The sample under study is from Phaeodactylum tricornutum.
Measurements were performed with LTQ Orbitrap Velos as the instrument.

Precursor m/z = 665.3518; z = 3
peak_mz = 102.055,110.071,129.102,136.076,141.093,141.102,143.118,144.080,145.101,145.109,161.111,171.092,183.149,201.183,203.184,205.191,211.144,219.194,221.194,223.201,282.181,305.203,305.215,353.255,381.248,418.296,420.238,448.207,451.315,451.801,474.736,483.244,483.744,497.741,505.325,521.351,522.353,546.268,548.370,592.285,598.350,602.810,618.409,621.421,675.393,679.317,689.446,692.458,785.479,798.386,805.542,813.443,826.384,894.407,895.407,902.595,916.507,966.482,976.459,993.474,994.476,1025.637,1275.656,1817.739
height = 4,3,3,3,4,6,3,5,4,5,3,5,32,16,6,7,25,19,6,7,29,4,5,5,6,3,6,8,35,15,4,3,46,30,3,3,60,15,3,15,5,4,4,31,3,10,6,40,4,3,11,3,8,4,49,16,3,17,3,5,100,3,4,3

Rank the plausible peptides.
[iTRAQ8plex]-DGDSFS[Phospho]VPLAVAK[iTRAQ8plex] [99%]

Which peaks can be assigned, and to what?
internal-PL-CO = 183.149, internal-PL = 211.144, internal-PLA = 282.181, intact tag = 305.215, internal-VPLA = 381.248, b1 = 420.238, y1 = 451.315, y6++ = 451.801, y2-NH3 = 505.325, y2 = 522.353, b3 = 592.285, y3 = 621.421, b4 = 679.317, y4 = 692.458, a5 = 798.386, y5 = 805.542, b5 = 826.384, b6-H3PO4 = 895.407, y6 = 902.595, b7-H3PO4 = 994.476, b10-H3PO4 = 1275.656

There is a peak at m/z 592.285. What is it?
The identity of the m/z 592.285 peak is b3: the first 3 residues (DGD), charge 1+.

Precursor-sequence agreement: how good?
theoretical_mz=665.3534; error=-2.4 ppm.